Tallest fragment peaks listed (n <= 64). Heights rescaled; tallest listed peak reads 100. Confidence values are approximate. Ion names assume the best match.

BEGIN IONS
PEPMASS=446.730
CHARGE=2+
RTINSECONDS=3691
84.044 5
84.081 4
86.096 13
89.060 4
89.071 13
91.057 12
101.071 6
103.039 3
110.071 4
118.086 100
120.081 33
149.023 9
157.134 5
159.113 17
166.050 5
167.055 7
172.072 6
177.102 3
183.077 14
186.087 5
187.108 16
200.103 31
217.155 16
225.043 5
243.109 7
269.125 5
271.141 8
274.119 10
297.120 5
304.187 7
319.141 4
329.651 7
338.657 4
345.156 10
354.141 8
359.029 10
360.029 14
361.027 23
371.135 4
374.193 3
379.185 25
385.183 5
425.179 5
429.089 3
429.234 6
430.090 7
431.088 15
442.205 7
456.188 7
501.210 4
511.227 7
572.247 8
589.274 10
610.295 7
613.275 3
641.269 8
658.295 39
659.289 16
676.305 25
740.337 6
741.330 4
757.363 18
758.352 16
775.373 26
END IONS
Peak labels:
m/z 118.086: y1 +V
m/z 217.155: y2 +V
m/z 304.187: y3 +S
m/z 200.103: b2 +AQ
m/z 271.141: b3 +A
m/z 385.183: b4 +N
m/z 442.205: b5 +G
m/z 589.274: b6 +F
m/z 676.305: b7 +S
m/z 775.373: b8 +V
m/z 183.077: b2-NH3
m/z 425.179: b5-NH3
m/z 572.247: b6-NH3
m/z 658.295: b7-H2O
m/z 757.363: b8-H2O
m/z 758.352: b8-NH3
m/z 159.113: int SV-CO
m/z 172.072: int NG
m/z 186.087: int AN
m/z 187.108: int SV
m/z 243.109: int ANG
m/z 319.141: int NGF
m/z 84.044: immonium Q-NH3
m/z 101.071: immonium Q
m/z 120.081: immonium F
Putative peptide: AQANGFSVV [0.99]
Molecular formula: C39H61N11O13; Intensity explained: 58%; Backbone bonds with an ion: 7 of 8; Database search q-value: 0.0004; Protein's organism: Homo sapiens; Neutral mass: 891.445 Da; Stretches of unproven order: A1-Q2

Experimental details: The biological material was derived from Homo sapiens. Recorded for this sample: run type: fraction series; strain: SK-N-MC expressing HLA-A*02:01; material: cells; health: Ewing sarcoma; treatment: interferon gamma; dose: 100 IU/mL; time: 24 h; extract: HLA class I peptides (bb7.2 immunoprecipitation); fraction: 7. A protease was not used on the sample before the peptides were measured. Fragmentation: HCD; instrument: Orbitrap Fusion.